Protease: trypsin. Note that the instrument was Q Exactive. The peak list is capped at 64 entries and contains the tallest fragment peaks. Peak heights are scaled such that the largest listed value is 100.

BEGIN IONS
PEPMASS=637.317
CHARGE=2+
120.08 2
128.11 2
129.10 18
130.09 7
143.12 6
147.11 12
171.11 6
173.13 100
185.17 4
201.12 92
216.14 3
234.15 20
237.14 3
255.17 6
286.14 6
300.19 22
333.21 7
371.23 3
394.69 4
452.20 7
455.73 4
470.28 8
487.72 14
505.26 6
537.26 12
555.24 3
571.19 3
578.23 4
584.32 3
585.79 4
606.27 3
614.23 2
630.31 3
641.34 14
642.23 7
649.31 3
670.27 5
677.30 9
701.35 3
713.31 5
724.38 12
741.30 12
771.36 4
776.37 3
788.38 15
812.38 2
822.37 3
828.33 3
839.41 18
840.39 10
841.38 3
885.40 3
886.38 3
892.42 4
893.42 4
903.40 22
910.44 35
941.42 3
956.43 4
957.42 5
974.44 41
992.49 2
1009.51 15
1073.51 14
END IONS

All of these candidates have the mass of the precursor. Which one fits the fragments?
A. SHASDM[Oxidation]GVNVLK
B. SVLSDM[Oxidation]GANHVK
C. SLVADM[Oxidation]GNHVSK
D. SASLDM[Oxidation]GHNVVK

Candidate C: SLVADM[Oxidation]GNHVSK.

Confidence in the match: almost certain, 99%
Peak annotations: y1-H2O 129.10; y1-NH3 130.09; VA-CO internal 143.12; y1 147.11; VA internal 171.11; a2 173.13; b2 201.12; y2-H2O 216.14; y2 234.15; HV internal 237.14; VAD internal 286.14; b3 300.19; y3 333.21; b4 371.23; y7++ 394.69; y8++ 452.20; y9-CH4SO++ 455.73; y4 470.28; y9++ 487.72; y10-CH4SO++ 505.26; y10++ 537.26; y5 584.32; y6 641.34; y7-CH4SO 724.38; y7 788.38; y8-CH4SO 839.41; y8-H2O 885.40; y8-NH3 886.38; y8 903.40; y9-CH4SO 910.44; b9 941.42; y9-H2O 956.43; y9-NH3 957.42; y9 974.44; y10-CH4SO 1009.51; y10 1073.51